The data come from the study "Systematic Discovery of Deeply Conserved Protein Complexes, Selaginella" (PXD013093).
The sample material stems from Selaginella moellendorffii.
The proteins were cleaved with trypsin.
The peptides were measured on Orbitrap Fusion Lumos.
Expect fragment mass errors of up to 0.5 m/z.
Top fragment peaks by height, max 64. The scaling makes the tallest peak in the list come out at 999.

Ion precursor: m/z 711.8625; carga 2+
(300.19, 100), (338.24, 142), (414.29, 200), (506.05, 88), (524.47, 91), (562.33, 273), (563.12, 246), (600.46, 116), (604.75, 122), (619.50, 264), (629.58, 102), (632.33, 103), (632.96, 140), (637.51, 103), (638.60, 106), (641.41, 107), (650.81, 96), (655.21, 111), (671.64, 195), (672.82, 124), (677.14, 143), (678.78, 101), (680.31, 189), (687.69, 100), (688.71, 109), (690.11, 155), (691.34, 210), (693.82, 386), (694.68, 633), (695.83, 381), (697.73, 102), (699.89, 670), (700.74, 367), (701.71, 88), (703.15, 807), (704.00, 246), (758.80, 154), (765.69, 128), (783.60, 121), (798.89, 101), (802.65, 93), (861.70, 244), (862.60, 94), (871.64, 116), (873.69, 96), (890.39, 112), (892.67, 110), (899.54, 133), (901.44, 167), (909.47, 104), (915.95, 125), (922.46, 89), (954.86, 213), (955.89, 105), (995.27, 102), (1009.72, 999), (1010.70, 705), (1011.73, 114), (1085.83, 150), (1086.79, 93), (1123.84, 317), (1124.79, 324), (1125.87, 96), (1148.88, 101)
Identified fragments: 300.19: b3 | 338.24: y2 | 414.29: b4 | 524.47: y3 | 637.51: y4 | 641.41: b6-NH3 | 703.15: precursor-H2O++ | 765.69: y5 | 899.54: b8 | 1009.72: y7 | 1010.70: y7 M+1 | 1085.83: b9 | 1086.79: b9 M+1 | 1123.84: y8
Sequence: DALNPFQLWYR (confident, 99%)
Mods: none | Formula: C68H95N17O17 | Mass error: +0.9 ppm | Matched intensity: 32% | Backbone bonds with an ion: 6 of 10 | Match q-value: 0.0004 | Observed mass: 1421.710 Da | Order not shown by the fragments: D1-L3, P5-F6, Y10-R11